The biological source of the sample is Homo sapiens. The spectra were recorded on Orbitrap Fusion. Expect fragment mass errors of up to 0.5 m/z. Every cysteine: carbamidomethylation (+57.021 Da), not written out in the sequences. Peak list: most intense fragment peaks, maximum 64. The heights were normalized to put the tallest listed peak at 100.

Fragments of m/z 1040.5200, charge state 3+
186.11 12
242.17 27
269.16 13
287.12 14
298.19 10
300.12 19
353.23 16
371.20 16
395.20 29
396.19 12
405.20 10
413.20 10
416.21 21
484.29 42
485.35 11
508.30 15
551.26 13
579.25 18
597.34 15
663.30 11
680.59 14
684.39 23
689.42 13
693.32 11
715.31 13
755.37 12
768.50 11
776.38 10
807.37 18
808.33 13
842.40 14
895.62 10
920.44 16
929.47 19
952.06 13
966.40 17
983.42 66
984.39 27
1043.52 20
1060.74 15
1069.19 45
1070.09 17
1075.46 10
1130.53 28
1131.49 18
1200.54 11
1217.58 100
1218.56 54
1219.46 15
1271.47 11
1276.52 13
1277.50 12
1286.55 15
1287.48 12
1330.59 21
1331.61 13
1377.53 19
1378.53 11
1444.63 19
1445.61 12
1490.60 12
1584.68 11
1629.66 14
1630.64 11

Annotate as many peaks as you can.
| m/z | ion |
|---|---|
| 242.17 | y2 +SK[Label:13C(6)15N(2)] |
| 371.20 | y3 +E |
| 186.11 | y3(2+) |
| 484.29 | y4 +L |
| 597.34 | y5 +I |
| 684.39 | y6 +S |
| 755.37 | y7 +A |
| 842.40 | y8 +S |
| 929.47 | y9 +S |
| 1043.52 | y10 +N |
| 1130.53 | y11 +S |
| 1217.58 | y12 +S |
| 1330.59 | y13 +I |
| 1444.63 | y14 +N |
| 1629.66 | y16 +GQ |
| 1069.19 | y21(2+) |
| 1271.47 | y25(2+) |
| 287.12 | b3 +TGQ |
| 416.21 | b4 +E |
| 579.25 | b5 +Y |
| 715.31 | b6 +K[Label:13C(6)15N(2)] |
| 983.42 | b9 +PGN |
| 1377.53 | b13 |
| 689.42 | b13(2+) |
| 1490.60 | b14 +I |
| 895.62 | b17(2+) +GQN |
| 952.06 | b18(2+) +I |
| 353.23 | y3-H2O |
| 1200.54 | y12-NH3 |
| 269.16 | b3-H2O |
| 966.40 | b9-NH3 |
| 551.26 | a5 |
| 485.35 | y4 iso1 |
| 984.39 | b9 iso1 |
| 1131.49 | y11 iso1 |
| 1331.61 | y13 iso1 |
| 1378.53 | b13 iso1 |
| 1445.61 | y14 iso1 |
| 1630.64 | y16 iso1 |

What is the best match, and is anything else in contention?
TGQEYK[Label:13C(6)15N(2)]PGNPPAEIGQNISSNSSASILESK[Label:13C(6)15N(2)]
Confidence: secure, 99%

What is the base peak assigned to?
Ion y12 is the peak at m/z 1217.58: the last 12 residues (SSNSSASILESK), charge 1+.

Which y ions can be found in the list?
y2, y3, y4, y5, y6, y7, y8, y9, y10, y11, y12, y13, y14, y16, y21 and y25.